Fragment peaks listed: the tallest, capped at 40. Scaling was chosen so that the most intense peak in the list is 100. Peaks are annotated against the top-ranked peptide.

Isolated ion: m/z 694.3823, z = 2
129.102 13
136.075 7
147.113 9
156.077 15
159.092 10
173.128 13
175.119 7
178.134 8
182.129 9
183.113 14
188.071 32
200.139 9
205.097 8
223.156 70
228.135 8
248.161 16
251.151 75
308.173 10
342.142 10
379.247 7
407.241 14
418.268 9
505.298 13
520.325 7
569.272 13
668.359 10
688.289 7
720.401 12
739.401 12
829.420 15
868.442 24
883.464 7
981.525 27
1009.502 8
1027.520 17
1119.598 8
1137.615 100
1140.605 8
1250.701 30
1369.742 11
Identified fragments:
129.102 → y1-18
136.075 → imm(Y)
147.113 → y1
223.156 → a2
248.161 → y2
251.151 → b2
308.173 → b3
379.247 → a4
407.241 → b4
418.268 → y4
505.298 → y5
520.325 → b5
668.359 → y6
720.401 → b7
739.401 → y7
868.442 → y8
883.464 → b8
981.525 → y9
1009.502 → b10-18
1027.520 → b10
1119.598 → y11-18
1137.615 → y11
1140.605 → b11
1250.701 → y12
Peptide call: HLGVIEAYSGLTK (near certain)
Modified residues: none
Molecular formula: C63H102N16O19
Theoretical neutral mass: 1386.7507 Da
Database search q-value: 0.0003
Peptide ends: one end was not made by the enzyme
Residues whose order the peaks leave open: none

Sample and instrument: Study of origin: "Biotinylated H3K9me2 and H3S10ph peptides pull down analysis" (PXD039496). The sample originates from Mus musculus. Conditions of this sample: strain: EGFP-SSC cell line; material: spermatogonial stem cell lysate; treatment: H3K9me2 peptide bait; time: 48 h differentiation co-culture; extract: biotin-streptavidin peptide pull-down, on-bead digest. The digesting enzyme was trypsin. For these measurements the instrument was Orbitrap Fusion Lumos. Note that fragments of known charge are reported as if singly charged.